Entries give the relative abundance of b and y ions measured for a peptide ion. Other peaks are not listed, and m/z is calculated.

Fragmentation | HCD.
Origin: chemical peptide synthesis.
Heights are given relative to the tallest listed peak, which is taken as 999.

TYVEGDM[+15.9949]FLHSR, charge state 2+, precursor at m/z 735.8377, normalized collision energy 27
175.119 : 61 y1
262.151 : 178 y2
265.118 : 999 b2
364.187 : 257 b3
399.210 : 255 y3
489.727 : 77 y8^2
493.229 : 57 b4
512.294 : 92 y4
554.248 : 156 y9^2
603.782 : 611 y10^2
665.278 : 42 b6
685.314 : 39 y11^2
806.398 : 118 y6
921.425 : 87 y7
978.446 : 427 y8
1107.489 : 583 y9
1206.557 : 334 y10

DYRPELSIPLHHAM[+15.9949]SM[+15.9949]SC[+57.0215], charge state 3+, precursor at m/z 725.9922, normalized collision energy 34
179.048 : 999 y1
266.081 : 383 y2
279.098 : 13 b2
387.693 : 13 b6^2
413.116 : 18 y3
431.209 : 62 b7^2
435.199 : 77 b3
500.148 : 17 y4
729.878 : 106 b12^2
765.397 : 127 b13^2
774.378 : 91 b6
838.914 : 83 b14^2
861.410 : 312 b7
882.430 : 40 b15^2
955.948 : 19 b16^2
974.494 : 238 b8
1184.631 : 98 b10
1202.475 : 22 y10
1321.690 : 107 b11

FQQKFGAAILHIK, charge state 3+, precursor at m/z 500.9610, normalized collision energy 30
147.113 : 999 y1
255.674 : 59 y4^2
260.197 : 398 y2
276.134 : 792 b2
312.216 : 247 y5^2
347.734 : 192 y6^2
368.692 : 69 b6^2
383.253 : 95 y7^2
397.256 : 303 y3
404.193 : 121 b3
439.730 : 205 b8^2
510.340 : 738 y4
532.288 : 157 b4
549.345 : 302 y10^2
613.374 : 802 y11^2
621.343 : 355 b11^2
623.424 : 539 y5
677.404 : 305 y12^2
679.356 : 155 b5
694.461 : 446 y6
736.378 : 108 b6
765.498 : 117 y7
807.415 : 165 b7
822.520 : 284 y8
878.452 : 202 b8
969.588 : 311 y9

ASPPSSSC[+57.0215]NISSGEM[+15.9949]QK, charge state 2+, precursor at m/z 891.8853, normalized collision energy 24
147.113 : 4 y1
159.076 : 2 b2
256.129 : 2 b3
275.171 : 3 y2
353.182 : 3 b4
422.207 : 8 y3
440.214 : 2 b5
527.246 : 4 b6
551.249 : 2 y4
608.271 : 6 y5
614.278 : 3 b7
695.303 : 11 y6
715.798 : 1 y13^2
764.324 : 12 y14^2
774.309 : 2 b8
782.335 : 28 y7
812.851 : 999 y15^2
856.367 : 17 y16^2
888.352 : 3 b9
895.419 : 5 y8
1001.436 : 10 b10
1009.462 : 5 y9
1088.468 : 2 b11
1169.493 : 6 y10
1175.500 : 2 b12
1256.525 : 9 y11
1343.557 : 9 y12
1361.564 : 1 b14
1430.589 : 6 y13
1527.641 : 26 y14
1624.694 : 2 y15
1636.658 : 1 b16

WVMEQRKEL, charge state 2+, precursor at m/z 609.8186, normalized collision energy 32
286.155 : 191 b2
389.239 : 15 y3
467.245 : 141 y7^2
516.779 : 93 y8^2
544.271 : 63 b8^2
545.341 : 26 y4
546.238 : 14 b4
673.399 : 119 y5
802.442 : 204 y6
933.482 : 999 y7
1032.551 : 211 y8

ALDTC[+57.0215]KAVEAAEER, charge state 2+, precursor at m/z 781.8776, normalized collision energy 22
175.119 : 174 y1
185.128 : 90 b2
300.155 : 92 b3
304.162 : 481 y2
401.203 : 130 b4
433.204 : 113 y3
504.241 : 141 y4
561.234 : 195 b5
575.278 : 412 y5
581.780 : 99 y10^2
632.304 : 999 y11^2
689.329 : 247 b6
689.817 : 813 y12^2
704.321 : 434 y6
746.359 : 144 y13^2
760.366 : 608 b7
803.389 : 478 y7
859.434 : 340 b8
874.427 : 832 y8
988.477 : 250 b9
1002.521 : 225 y9
1130.551 : 98 b11
1162.552 : 154 y10
1259.594 : 350 b12
1378.627 : 85 y12
1388.636 : 151 b13

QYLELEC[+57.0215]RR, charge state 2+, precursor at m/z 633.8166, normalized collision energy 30
175.119 : 999 y1
292.129 : 494 b2
367.192 : 570 y5^2
488.256 : 409 y7^2
491.251 : 307 y3
569.787 : 156 y8^2
733.377 : 138 y5
862.420 : 149 y6
975.504 : 150 y7
1092.514 : 189 b8

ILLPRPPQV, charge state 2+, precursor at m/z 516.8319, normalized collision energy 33
118.086 : 19 y1
227.175 : 490 b2
340.259 : 15 b3
343.198 : 7 y3
347.206 : 62 y6^2
403.748 : 24 y7^2
440.250 : 115 y4
458.292 : 2 b8^2
593.413 : 8 b5
596.352 : 30 y5
693.404 : 999 y6
806.488 : 421 y7
915.577 : 11 b8
919.572 : 104 y8

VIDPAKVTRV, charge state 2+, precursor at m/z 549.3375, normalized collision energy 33
118.086 : 13 y1
213.160 : 179 b2
274.187 : 11 y2
301.703 : 42 y5^2
328.187 : 140 b3
337.221 : 42 y6^2
362.224 : 7 b7^2
375.235 : 84 y3
385.748 : 976 y7^2
443.261 : 345 y8^2
474.303 : 212 y4
490.798 : 13 b9^2
496.277 : 8 b5
499.803 : 252 y9^2
602.398 : 206 y5
673.436 : 184 y6
770.488 : 999 y7
885.515 : 554 y8
998.599 : 47 y9

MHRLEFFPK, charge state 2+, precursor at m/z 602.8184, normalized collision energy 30
147.113 : 318 y1
244.166 : 999 y2
334.171 : 30 b5^2
334.176 : 30 y5^2
391.234 : 31 y3
407.705 : 113 b6^2
425.208 : 28 b3
481.239 : 144 b7^2
529.766 : 65 b8^2
537.298 : 46 y8^2
538.292 : 29 b4
538.302 : 29 y4
667.334 : 171 b5
667.345 : 171 y5
814.403 : 211 b6
961.471 : 724 b7

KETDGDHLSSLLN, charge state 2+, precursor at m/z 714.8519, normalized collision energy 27
133.061 : 179 y1
246.145 : 280 y2
258.145 : 31 b2
359.193 : 14 b3
359.229 : 18 y3
392.167 : 43 b7^2
446.261 : 21 y4
448.709 : 52 b8^2
474.219 : 89 b4
492.225 : 128 b9^2
533.293 : 33 y5
535.741 : 351 b10^2
592.283 : 732 b11^2
646.268 : 49 b6
646.377 : 14 y6
648.825 : 999 b12^2
783.327 : 76 b7
783.436 : 20 y7
896.411 : 145 b8
955.484 : 36 y9
983.443 : 70 b9
1070.475 : 84 b10
1171.559 : 49 y11
1183.559 : 157 b11
1296.643 : 48 b12
1300.602 : 29 y12